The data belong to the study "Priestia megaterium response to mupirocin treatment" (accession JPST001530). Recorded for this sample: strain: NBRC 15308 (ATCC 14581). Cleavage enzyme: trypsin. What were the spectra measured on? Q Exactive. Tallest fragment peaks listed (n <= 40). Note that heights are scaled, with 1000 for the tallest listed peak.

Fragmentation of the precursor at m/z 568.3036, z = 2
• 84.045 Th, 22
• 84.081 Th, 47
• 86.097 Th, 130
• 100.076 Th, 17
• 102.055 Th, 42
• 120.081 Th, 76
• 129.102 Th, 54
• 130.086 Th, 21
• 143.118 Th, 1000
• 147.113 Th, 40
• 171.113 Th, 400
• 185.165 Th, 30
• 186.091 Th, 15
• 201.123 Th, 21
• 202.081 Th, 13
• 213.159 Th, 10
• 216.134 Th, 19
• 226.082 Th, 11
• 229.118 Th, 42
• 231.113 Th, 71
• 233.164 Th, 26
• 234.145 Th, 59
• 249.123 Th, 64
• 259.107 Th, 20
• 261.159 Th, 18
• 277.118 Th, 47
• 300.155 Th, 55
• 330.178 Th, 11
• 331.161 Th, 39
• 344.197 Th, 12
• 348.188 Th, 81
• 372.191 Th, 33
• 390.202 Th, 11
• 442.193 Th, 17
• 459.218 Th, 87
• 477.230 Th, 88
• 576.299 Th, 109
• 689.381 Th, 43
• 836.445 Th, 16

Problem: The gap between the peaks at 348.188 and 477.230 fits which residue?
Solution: The peaks are 129.042 apart, matching glutamate (E) with residue mass 129.043.

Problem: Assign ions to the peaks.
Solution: 147.113 y1 +K, 234.145 y2 +S, 348.188 y3 +N, 477.230 y4 +E, 576.299 y5 +V, 689.381 y6 +L, 836.445 y7 +F, 171.113 b2 +AV, 300.155 b3 +E, 129.102 y1-H2O, 130.086 y1-NH3, 216.134 y2-H2O, 330.178 y3-H2O, 331.161 y3-NH3, 459.218 y4-H2O, 143.118 a2, 185.165 int(LV-CO), 201.123 int(VE-CO), 202.081 int(NS), 213.159 int(LV), 229.118 int(VE), 233.164 int(FL-CO), 249.123 int(EF-CO), 259.107 int(EF-H2O), 261.159 int(FL), 277.118 int(EF), 372.191 int(EFL-H2O), 390.202 int(EFL), 84.045 E-H2O immonium, 84.081 K-NH3 immonium, 86.097 L/I immonium, 102.055 E immonium, 120.081 F immonium

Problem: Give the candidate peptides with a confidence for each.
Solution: AVEFLVENSK
Conf.: 99%

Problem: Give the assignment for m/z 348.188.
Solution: For m/z 348.188, the assignment is y3: the last 3 residues (NSK), charge 1+.